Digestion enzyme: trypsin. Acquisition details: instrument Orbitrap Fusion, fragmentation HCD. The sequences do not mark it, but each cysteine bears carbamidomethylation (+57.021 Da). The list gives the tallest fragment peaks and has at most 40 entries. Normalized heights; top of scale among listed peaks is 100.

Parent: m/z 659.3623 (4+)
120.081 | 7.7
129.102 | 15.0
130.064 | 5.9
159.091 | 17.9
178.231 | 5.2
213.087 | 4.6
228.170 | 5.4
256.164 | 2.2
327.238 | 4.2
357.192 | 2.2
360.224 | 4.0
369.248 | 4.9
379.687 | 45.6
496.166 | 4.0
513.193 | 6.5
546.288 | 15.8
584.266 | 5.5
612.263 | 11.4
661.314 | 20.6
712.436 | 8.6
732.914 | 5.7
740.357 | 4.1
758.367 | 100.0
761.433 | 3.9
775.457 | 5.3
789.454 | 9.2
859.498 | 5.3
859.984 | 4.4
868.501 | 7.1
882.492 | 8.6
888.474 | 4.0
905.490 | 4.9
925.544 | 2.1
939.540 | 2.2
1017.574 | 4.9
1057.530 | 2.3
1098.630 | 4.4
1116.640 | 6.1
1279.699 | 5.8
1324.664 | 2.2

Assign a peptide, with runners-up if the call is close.
VKVLGSGAFGTVYKGIWIPDGENVK (confidence 99%)

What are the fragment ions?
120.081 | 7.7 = F immonium
129.102 | 15.0 = y1-H2O
130.064 | 5.9 = none
159.091 | 17.9 = W immonium
178.231 | 5.2 = none
213.087 | 4.6 = internal PD
228.170 | 5.4 = b2
256.164 | 2.2 = none
327.238 | 4.2 = b3
357.192 | 2.2 = internal GIW
360.224 | 4.0 = y3
369.248 | 4.9 = none
379.687 | 45.6 = y7++
496.166 | 4.0 = none
513.193 | 6.5 = internal PDGEN
546.288 | 15.8 = y5
584.266 | 5.5 = none
612.263 | 11.4 = internal PDGENV
661.314 | 20.6 = y6
712.436 | 8.6 = b8
732.914 | 5.7 = b15++
740.357 | 4.1 = y7-H2O
758.367 | 100.0 = y7
761.433 | 3.9 = none
775.457 | 5.3 = none
789.454 | 9.2 = b16++
859.498 | 5.3 = b9
859.984 | 4.4 = none
868.501 | 7.1 = none
882.492 | 8.6 = b17++
888.474 | 4.0 = y16++
905.490 | 4.9 = none
925.544 | 2.1 = none
939.540 | 2.2 = none
1017.574 | 4.9 = b11
1057.530 | 2.3 = y9
1098.630 | 4.4 = b12-H2O
1116.640 | 6.1 = b12
1279.699 | 5.8 = b13
1324.664 | 2.2 = none

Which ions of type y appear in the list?
y3, y5, y6, y7, y9 and y16.

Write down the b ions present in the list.
b2, b3, b8, b9, b11, b12, b13, b15, b16 and b17.